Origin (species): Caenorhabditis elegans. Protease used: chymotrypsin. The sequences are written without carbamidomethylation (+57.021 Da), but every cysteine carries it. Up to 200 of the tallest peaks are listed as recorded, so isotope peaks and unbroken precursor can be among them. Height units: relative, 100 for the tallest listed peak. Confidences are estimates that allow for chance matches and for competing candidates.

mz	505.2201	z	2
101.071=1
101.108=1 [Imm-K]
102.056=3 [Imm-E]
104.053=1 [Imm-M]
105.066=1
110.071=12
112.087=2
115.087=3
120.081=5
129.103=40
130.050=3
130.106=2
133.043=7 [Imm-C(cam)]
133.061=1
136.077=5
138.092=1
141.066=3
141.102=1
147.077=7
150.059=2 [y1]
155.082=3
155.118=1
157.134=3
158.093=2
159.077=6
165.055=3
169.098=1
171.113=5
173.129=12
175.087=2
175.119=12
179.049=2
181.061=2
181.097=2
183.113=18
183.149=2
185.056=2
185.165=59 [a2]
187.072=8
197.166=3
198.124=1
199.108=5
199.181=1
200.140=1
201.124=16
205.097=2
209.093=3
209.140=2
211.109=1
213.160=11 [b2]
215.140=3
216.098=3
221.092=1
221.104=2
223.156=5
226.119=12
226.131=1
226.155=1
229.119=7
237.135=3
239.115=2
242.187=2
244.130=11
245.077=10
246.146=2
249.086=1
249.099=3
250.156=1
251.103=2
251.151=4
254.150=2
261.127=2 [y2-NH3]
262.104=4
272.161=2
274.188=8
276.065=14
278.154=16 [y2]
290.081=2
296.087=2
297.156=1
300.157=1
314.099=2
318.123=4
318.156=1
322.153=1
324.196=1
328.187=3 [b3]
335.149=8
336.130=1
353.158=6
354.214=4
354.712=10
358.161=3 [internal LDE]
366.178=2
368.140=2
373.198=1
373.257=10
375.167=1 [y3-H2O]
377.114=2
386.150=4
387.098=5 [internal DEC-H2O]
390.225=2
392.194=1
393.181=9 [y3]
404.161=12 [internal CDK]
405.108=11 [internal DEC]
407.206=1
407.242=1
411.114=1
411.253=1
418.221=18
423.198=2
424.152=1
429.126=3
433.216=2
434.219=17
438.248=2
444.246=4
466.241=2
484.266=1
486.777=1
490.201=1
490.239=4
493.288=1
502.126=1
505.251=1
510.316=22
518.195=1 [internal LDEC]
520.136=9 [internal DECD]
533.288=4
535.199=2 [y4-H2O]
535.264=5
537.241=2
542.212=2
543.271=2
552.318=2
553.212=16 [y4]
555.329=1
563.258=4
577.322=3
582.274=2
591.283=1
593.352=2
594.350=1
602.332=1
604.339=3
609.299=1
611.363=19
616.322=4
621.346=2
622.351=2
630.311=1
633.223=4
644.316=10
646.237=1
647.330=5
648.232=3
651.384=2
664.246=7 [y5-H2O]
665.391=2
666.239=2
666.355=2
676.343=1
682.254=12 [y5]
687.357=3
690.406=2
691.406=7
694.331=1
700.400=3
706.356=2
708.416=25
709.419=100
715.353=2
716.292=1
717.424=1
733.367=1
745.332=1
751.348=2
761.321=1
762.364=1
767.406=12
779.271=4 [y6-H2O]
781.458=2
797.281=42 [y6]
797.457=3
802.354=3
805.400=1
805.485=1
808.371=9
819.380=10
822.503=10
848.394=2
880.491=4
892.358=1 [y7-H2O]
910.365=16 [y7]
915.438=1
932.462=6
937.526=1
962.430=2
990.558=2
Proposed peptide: VLDECDKM, 0.99
Chemical formula: C40H68N10O16S2 | Precursor mass error: +0.0 ppm | Explained intensity: 24% | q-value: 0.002 | Peptide ends: one end was not made by the enzyme | Stretches of unproven order: none